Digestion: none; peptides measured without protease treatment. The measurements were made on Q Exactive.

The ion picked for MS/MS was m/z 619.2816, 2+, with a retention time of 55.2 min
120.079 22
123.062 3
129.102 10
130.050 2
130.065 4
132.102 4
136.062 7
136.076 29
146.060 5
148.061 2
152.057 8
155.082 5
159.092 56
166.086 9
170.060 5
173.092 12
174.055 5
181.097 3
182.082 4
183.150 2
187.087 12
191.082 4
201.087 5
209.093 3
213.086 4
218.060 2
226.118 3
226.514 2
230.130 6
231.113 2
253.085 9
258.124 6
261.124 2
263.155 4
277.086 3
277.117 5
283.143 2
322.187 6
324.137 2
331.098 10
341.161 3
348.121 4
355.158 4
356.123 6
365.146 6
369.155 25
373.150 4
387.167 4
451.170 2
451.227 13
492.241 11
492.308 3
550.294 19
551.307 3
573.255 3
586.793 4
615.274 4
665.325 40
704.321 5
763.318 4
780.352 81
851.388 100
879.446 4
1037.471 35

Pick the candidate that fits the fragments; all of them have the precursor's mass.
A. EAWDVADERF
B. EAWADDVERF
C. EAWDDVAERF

It's B: EAWADDVERF. b and y ions matched to peaks: 7 for A, 10 for B and 7 for C.

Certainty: 99%
Fragment assignments:
* 120.079 = imm. F
* 159.092 = imm. W
* 166.086 = y1
* 173.092 = a2
* 201.087 = b2
* 230.130 = int. AW-CO
* 258.124 = int. AW
* 322.187 = y2
* 369.155 = b3-H2O
* 373.150 = int. WAD
* 387.167 = b3
* 451.227 = y3
* 550.294 = y4
* 665.325 = y5
* 763.318 = y6-NH3
* 780.352 = y6
* 851.388 = y7
* 1037.471 = y8